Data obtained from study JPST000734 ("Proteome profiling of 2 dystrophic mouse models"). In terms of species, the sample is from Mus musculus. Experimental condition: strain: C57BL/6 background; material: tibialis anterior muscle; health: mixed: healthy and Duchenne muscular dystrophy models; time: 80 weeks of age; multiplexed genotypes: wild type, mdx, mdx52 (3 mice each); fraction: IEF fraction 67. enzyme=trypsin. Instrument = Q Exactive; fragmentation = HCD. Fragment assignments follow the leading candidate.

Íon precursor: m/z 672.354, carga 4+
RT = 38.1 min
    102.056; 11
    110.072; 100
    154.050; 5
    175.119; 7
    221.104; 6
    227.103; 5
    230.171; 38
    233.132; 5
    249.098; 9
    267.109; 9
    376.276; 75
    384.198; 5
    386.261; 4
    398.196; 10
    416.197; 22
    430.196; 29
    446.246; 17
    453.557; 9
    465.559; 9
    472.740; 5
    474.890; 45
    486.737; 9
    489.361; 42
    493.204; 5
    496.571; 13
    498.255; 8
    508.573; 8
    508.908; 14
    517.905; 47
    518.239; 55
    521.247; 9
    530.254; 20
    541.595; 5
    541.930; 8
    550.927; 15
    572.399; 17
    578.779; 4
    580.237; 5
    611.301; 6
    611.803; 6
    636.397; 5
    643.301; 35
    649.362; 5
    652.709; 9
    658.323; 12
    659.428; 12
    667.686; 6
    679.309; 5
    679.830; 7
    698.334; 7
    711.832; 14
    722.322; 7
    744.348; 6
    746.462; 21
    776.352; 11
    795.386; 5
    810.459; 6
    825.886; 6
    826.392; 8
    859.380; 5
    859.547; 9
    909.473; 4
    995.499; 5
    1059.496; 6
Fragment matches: y1 +K[TMT6plex] (376.276); y2 +I (489.361); y3 +M[Oxidation] (636.397); y5 +SS (810.459); b2 +[TMT6plex]-TD (446.246); b4 +M[Oxidation]E (722.322); b5 +H (859.380); b5(2+) (430.196); b6(2+) +L (486.737); b7 +S (1059.496); b7(2+) (530.254); b8(2+) +P (578.779); b9(2+) +E (643.301); b10(2+) +H (711.832); b10(3+) (474.890); b11(2+) +E (776.352); b11(3+) (517.905); b12(2+) +V (825.886); b12(3+) (550.927); y3-64 (572.399); y4-64 (659.428); y5-64 (746.462); y6-64 (859.547); b4-64 (658.323); b5-64 (795.386); b7-64 (995.499); b7-18(2+) (521.247); int. PE (227.103); int. EH-18 (249.098); int. EH (267.109); int. PEHE (493.204); Imm-E (102.056); Imm-H (110.072); intact tag (230.171); b11(3+)+i (518.239); b12(2+)+i (826.392)
Candidate: [TMT6plex]-TDM[Oxidation]EHLSPEHEVILSSM[Oxidation]IK[TMT6plex]
Probability correct: 99%
Alternatives: none in contention
Mods: a TMT 6/10/11-plex tag on the N-terminus, oxidation on M3, oxidation on M17 and a TMT 6/10/11-plex tag on K19
Chemical formula: C110[13C]8H194N26[15N]2O38S2
Share of listed intensity explained: 78%
Taxon: Mus musculus
Measured neutral mass: 2685.387 Da